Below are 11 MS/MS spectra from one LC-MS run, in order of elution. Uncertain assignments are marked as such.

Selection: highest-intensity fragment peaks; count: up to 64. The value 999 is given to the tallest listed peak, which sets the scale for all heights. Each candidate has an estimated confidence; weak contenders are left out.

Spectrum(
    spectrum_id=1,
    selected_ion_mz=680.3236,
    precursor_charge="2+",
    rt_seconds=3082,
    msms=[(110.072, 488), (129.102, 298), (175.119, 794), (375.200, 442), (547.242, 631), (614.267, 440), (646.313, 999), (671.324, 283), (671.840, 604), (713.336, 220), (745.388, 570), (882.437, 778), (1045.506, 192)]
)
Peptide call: GGAQYHVVGDAER picked at isotope +1 (99%)
Residues the ladder does not order: G1-Q4, G9-D10, A11-E12
Peak assignments: 110.07 -> immonium H, 175.12 -> y1+, 375.20 -> y3+, 547.24 -> y5+, 614.27 -> b6+, 646.31 -> y6+, 671.32 -> p-NH3++, 713.34 -> b7+, 745.39 -> y7+, 882.44 -> y8+, 1045.51 -> y9+

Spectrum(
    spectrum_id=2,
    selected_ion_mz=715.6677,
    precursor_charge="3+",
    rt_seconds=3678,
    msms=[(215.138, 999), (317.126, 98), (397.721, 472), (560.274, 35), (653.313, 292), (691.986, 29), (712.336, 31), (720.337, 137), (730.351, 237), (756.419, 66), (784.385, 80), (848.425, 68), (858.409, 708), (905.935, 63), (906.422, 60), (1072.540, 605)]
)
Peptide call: ADFDQKQEWSDTPQHRR picked at isotope +1 (90%)
Residues the ladder does not order: A1-D2, Q7-D11, T12-R17
Peak assignments: 397.72 -> y6++, 653.31 -> y15+++, 720.34 -> y11++, 784.39 -> y12++, 848.43 -> y13++, 905.94 -> y14++

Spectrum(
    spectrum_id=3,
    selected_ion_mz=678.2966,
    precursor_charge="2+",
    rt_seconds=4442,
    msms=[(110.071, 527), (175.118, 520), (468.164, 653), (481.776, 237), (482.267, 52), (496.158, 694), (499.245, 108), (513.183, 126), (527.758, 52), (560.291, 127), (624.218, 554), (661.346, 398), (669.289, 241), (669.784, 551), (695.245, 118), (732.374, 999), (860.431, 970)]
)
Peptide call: C[Pyro-carbamidomethyl]SAGHQATAWQR (70%)
Peak assignments: 110.07 -> immonium H, 175.12 -> y1+, 468.16 -> a5+, 496.16 -> b5+, 499.25 -> y8++, 527.76 -> y9++, 560.29 -> y4+, 624.22 -> b6+, 661.35 -> y5+, 669.29 -> p-H2O++, 669.78 -> p-NH3++, 695.25 -> b7+, 732.37 -> y6+, 860.43 -> y7+

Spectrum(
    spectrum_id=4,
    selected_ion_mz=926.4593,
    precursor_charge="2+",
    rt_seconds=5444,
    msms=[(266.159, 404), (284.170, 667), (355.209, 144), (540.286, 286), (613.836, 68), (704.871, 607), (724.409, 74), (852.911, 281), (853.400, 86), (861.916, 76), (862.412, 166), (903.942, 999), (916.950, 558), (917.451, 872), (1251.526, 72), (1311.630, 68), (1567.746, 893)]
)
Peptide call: TPEDQRDWVAINAAHK picked at isotope +1 (90%)
Residues the ladder does not order: T1-D4, Q5-V9, A10-I11, N12-A13
Peak assignments: 266.16 -> y2-H2O+, 284.17 -> y2+, 355.21 -> y3+, 540.29 -> y5+, 704.87 -> y12++, 724.41 -> y7+, 852.91 -> b15++, 916.95 -> p-H2O++, 917.45 -> p-NH3++, 1311.63 -> b11+, 1567.75 -> b14+

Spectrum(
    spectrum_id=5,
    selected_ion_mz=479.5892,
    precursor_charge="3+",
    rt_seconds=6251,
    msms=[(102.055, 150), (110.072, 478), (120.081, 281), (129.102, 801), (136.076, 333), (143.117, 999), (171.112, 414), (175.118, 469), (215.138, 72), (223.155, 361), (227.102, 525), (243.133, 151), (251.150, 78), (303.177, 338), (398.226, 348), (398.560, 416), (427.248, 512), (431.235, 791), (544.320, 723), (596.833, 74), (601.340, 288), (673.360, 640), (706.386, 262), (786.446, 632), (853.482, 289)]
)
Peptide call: VKLSDYEGLQAGR picked at isotope +1 (98%)
Residues the ladder does not order: V1-E7, A11-G12
Peak assignments: 102.06 -> immonium E, 136.08 -> immonium Y, 175.12 -> y1+, 303.18 -> y3+, 431.24 -> y4+, 544.32 -> y5+, 601.34 -> y6+

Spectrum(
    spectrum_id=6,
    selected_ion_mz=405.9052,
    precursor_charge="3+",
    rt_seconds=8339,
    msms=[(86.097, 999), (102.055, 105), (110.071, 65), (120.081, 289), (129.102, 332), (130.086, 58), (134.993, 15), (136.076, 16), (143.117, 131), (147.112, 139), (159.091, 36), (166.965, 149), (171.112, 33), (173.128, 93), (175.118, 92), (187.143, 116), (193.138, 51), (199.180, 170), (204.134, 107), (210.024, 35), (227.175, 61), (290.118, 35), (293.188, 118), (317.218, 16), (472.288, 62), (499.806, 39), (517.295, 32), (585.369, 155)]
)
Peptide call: ILGITAEAEIGK picked at isotope +1 (90%)
Residues the ladder does not order: G3-E7, A8-E9
Peak assignments: 86.10 -> immonium L/I, 102.06 -> immonium E, 129.10 -> y1-H2O+, 130.09 -> y1-NH3+, 143.12 -> internal-LG-CO, 147.11 -> y1+, 171.11 -> internal-LG, 199.18 -> a2+, 204.13 -> y2+, 227.18 -> b2+, 317.22 -> y3+, 517.30 -> y5+

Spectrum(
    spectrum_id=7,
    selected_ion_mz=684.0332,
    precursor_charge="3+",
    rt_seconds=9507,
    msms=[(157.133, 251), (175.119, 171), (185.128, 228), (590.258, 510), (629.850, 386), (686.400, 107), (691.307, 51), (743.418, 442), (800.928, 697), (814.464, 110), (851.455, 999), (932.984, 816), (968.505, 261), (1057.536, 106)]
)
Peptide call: LAYTDNLTNLGNRPAFIR picked at isotope +1 (90%)
Residues the ladder does not order: T8-I17
Peak assignments: 157.13 -> a2+, 175.12 -> y1+, 185.13 -> b2+, 629.85 -> y11++, 686.40 -> y12++, 743.42 -> y13++, 800.93 -> y14++, 851.46 -> y15++, 932.98 -> y16++, 968.51 -> y17++

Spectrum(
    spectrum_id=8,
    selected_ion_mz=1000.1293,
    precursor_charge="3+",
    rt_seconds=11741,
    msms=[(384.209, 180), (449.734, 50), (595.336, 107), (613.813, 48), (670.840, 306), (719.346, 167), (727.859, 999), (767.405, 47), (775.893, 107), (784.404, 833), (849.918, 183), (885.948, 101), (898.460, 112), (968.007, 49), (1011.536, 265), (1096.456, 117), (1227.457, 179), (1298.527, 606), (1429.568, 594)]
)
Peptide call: TRTHVATMLSGANNLMAMDEEHFGLSY picked at isotope +2 (85%)
Residues the ladder does not order: T1-V5, A6-T7, S10-A12, A17-M18, D19-Y27
Peak assignments: 384.21 -> b7++, 449.73 -> b8++, 595.34 -> b5+, 613.81 -> b12++, 670.84 -> b13++, 719.35 -> b14-NH3++, 727.86 -> b14++, 767.41 -> b7+, 775.89 -> b15-NH3++, 784.40 -> b15++, 849.92 -> b16++, 898.46 -> b8+, 1011.54 -> b9+, 1096.46 -> y9+, 1298.53 -> y11+, 1429.57 -> y12+

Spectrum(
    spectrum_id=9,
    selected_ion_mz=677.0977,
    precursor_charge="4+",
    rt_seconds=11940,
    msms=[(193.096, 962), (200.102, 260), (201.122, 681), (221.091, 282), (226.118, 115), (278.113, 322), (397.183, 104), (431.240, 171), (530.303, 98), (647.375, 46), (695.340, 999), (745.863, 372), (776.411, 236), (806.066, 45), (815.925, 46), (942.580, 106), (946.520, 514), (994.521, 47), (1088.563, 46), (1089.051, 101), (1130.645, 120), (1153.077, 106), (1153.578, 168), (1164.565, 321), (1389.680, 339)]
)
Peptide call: SLAQEGMEDLDSKAVALGIEDAVSKK picked at isotope +1 (90%)
Residues the ladder does not order: S1-L2, A3-Q4, G6-M7, E8-V15, G18-I19, D21-K26
Peak assignments: 201.12 -> b2+, 530.30 -> y10++, 647.38 -> y6+, 776.41 -> y7+, 946.52 -> y9+, 994.52 -> y19++, 1088.56 -> y21++, 1130.65 -> y11+, 1153.08 -> y22++, 1153.58 -> y22++ isotope

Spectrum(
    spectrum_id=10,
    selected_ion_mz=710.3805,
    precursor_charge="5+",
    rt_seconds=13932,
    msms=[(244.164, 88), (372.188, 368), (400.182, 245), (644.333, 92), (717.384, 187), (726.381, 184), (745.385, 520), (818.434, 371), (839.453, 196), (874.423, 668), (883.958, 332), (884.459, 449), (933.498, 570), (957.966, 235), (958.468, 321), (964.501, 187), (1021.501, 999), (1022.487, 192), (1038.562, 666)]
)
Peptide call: GGLQVGDVILSMNGQPIVMSADLPHLVGGLKDGEK picked at isotope +3 (50%); or GGLQVGDVILSMN[Deamidated]GQPIVMSADLPHLVGGLKDGEK picked at isotope +2 (10%)
Peak assignments (first sequence): 400.18 -> internal-QVGD, 726.38 -> b8+, 818.43 -> y16++, 839.45 -> b9+, 883.96 -> y17++, 884.46 -> y17++ isotope, 933.50 -> y18++, 1038.56 -> y20++

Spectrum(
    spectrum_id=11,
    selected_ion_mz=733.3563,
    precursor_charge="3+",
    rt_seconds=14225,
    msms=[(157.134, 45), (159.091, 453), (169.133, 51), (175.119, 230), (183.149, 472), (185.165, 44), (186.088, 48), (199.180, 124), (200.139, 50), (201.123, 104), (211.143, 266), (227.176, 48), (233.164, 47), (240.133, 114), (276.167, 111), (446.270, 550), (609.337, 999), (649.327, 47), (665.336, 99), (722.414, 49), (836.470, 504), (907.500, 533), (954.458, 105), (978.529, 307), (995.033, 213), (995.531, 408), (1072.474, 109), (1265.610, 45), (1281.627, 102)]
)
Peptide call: GEWNSAAIAGDM[Oxidation]AANLYGLTR picked at isotope +1 (85%)
Residues the ladder does not order: G1-A9, G10-D11, G18-L19
Peak assignments: 159.09 -> immonium W, 175.12 -> y1+, 186.09 -> internal-AN, 276.17 -> y2+, 446.27 -> y4+, 609.34 -> y5+, 649.33 -> y12++, 722.41 -> y6+, 836.47 -> y7+, 907.50 -> y8+, 978.53 -> y9+, 1072.47 -> b11+

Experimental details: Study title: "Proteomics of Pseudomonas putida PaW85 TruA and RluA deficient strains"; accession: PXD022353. The biological source of the sample is Pseudomonas putida KT2440. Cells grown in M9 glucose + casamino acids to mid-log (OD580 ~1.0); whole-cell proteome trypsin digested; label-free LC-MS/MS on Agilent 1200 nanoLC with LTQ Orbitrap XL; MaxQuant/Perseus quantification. Recorded for this sample: strain: PaW85 (KT2440 isogenic); material: whole cells; genotype: rluA deletion; medium: M9 glucose + casamino acids; time: mid-log phase. Enzyme: trypsin. Data were collected on LTQ Orbitrap XL.